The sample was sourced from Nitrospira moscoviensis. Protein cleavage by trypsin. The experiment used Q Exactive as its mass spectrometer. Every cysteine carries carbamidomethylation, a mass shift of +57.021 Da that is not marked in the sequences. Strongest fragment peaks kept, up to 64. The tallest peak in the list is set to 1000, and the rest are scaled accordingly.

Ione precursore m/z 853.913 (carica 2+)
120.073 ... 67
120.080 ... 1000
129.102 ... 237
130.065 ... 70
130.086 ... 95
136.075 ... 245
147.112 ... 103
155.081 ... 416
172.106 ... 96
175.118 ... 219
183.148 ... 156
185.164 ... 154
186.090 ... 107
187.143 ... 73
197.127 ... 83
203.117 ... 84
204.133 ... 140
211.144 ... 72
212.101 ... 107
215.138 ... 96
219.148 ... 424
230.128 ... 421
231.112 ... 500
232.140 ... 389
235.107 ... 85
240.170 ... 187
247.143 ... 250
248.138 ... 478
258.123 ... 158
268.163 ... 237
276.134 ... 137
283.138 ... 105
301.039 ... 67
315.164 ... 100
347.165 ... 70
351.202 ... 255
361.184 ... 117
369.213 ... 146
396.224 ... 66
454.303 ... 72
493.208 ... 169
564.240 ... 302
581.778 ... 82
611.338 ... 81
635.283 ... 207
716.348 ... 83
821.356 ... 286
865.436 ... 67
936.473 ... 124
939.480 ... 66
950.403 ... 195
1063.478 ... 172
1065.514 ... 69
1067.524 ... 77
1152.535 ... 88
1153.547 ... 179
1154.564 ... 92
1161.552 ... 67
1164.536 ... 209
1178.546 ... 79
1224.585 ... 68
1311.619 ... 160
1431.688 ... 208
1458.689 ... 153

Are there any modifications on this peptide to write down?
No, none.

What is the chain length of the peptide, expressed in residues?
15 residues in total.

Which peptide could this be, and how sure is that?
  QFPGLTLEWAACEGK: 0.99

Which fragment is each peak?
imm. F (120.080) | y1-H2O (129.102) | y1-NH3 (130.086) | y1 (147.112) | y2 (204.133) | a2 (248.138) | b2-H2O (258.123) | internal PGL (268.163) | b2 (276.134) | y3-H2O (315.164) | internal PGLT (369.213) | y4 (493.208) | y5 (564.240) | internal PGLTLE (611.338) | y6 (635.283) | y13++ (716.348) | y7 (821.356) | y8 (950.403) | y9 (1063.478) | y10 (1164.536) | y13 (1431.688)
Probably co-isolated: FVFSASEAYLIEDGR, charge 2, m/z 852.41; its peaks: y1 (175.118) | y2 (232.140) | b2 (247.143) | y3 (347.165) | y7 (865.436) | y8 (936.473) | y9 (1065.514)